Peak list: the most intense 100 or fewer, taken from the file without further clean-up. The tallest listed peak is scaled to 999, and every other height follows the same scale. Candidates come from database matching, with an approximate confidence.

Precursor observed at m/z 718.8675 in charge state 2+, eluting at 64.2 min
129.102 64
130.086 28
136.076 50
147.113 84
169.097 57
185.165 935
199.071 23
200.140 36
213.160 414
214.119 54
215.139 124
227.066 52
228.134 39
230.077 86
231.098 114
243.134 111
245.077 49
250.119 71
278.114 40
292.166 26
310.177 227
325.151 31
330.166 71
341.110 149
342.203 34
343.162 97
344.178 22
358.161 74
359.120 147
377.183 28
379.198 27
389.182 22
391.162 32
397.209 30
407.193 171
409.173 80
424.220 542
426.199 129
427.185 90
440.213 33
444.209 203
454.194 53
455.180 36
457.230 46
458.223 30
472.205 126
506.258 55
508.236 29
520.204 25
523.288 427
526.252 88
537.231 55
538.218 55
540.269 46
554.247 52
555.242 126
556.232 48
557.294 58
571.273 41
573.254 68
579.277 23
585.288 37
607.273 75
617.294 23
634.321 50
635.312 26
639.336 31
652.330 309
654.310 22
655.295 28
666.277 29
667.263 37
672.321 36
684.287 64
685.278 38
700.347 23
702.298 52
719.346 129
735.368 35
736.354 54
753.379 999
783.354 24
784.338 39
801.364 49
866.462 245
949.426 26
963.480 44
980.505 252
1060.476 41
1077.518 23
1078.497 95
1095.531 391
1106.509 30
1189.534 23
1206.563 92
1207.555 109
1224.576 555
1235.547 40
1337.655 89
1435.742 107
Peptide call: VLEDNITEVNYK - 0.99
Modifications: none; Intensity explained: 78%; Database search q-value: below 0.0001; From protein: Uncharacterized protein (g.24524, A0A1B6FXI1); Position in protein: 674-685; Neutral mass: 1435.720 Da
Labelled peaks: 129.102 y1-H2O, 130.086 y1-NH3, 136.076 Imm-Y, 147.113 y1, 185.165 a2, 200.140 internal-NI-CO, 213.160 b2, 214.119 internal-VN, 215.139 internal-IT, 227.066 internal-ED-H2O, 228.134 internal-NI, 230.077 internal-DN, 231.098 internal-TE, 243.134 internal-LE, 245.077 internal-ED, 250.119 internal-NY-CO, 278.114 internal-NY, 292.166 y2-H2O, 310.177 y2, 330.166 internal-TEV, 341.110 internal-EDN-H2O, 342.203 b3, 343.162 internal-DNI, 358.161 internal-LED, 359.120 internal-EDN, 377.183 internal-VNY, 407.193 y3-NH3, 424.220 y3, 444.209 internal-DNIT, 457.230 b4, 458.223 internal-NITE, 472.205 internal-LEDN, 506.258 y4-NH3, 523.288 y4, 554.247 b5-NH3, 571.273 b5, 634.321 y5-H2O, 652.330 y5, 735.368 y6-H2O, 736.354 y6-NH3, 753.379 y6, 866.462 y7, 963.480 y8-NH3, 980.505 y8, 1077.518 y9-H2O, 1078.497 y9-NH3, 1095.531 y9, 1206.563 y10-H2O, 1207.555 y10-NH3, 1224.576 y10, 1337.655 y11

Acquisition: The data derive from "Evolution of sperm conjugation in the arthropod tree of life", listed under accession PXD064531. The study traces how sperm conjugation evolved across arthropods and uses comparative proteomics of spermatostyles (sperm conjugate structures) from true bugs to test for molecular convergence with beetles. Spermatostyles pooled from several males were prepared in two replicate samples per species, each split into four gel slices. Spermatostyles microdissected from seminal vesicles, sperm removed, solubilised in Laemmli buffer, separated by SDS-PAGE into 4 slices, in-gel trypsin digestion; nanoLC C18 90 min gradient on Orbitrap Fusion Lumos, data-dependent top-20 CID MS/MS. Sample conditions: organism: Cuerna striata; material: spermatostyles (pooled from several males); extract: SDS-PAGE gel slice, in-gel tryptic digest; fraction: gel slice 2. Peptides were generated by digestion with trypsin. Source instrument: Orbitrap Fusion Lumos.